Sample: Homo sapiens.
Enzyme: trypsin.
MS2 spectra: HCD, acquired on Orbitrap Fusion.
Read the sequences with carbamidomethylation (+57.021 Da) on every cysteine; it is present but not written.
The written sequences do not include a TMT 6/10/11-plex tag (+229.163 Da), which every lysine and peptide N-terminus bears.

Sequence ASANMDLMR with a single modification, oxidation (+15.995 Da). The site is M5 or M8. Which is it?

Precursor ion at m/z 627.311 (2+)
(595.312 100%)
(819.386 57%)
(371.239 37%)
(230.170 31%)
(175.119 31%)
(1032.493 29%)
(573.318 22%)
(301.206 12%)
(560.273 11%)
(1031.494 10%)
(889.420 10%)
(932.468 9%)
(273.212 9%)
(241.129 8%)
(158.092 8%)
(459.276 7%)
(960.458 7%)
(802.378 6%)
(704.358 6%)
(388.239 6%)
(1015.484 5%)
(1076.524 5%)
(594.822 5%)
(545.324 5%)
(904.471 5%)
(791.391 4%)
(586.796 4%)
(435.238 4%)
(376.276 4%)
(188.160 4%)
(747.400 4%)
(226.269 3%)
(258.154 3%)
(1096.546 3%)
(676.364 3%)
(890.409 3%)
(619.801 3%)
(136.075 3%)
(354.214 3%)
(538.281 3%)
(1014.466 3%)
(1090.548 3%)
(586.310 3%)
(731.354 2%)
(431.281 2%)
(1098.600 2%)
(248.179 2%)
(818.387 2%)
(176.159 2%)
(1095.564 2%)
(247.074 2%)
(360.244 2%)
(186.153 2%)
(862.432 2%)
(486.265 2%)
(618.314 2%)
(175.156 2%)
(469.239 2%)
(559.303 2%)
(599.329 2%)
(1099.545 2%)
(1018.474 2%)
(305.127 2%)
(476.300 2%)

The residue carrying it is M8: ASANMDLM[+15.9949]R. Ion(s) b5 at 704.358, b6 at 819.386 and b7 at 932.468: match for M8, no match for M5.

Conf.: 99%
Fragment matches: {"158.092": "y1-17", "175.119": "y1", "230.170": "cleaved tag", "258.154": "y2-64", "273.212": "a1", "301.206": "b1", "305.127": "y2-17", "360.244": "a2", "371.239": "y3-64", "388.239": "b2", "431.281": "a3", "435.238": "y3", "459.276": "b3", "486.265": "y4-64", "545.324": "a4", "573.318": "b4", "595.312": "p-64(2+)", "676.364": "a5", "704.358": "b5", "731.354": "y6-64", "791.391": "a6", "819.386": "b6", "889.420": "y8-64", "904.471": "a7", "932.468": "b7"}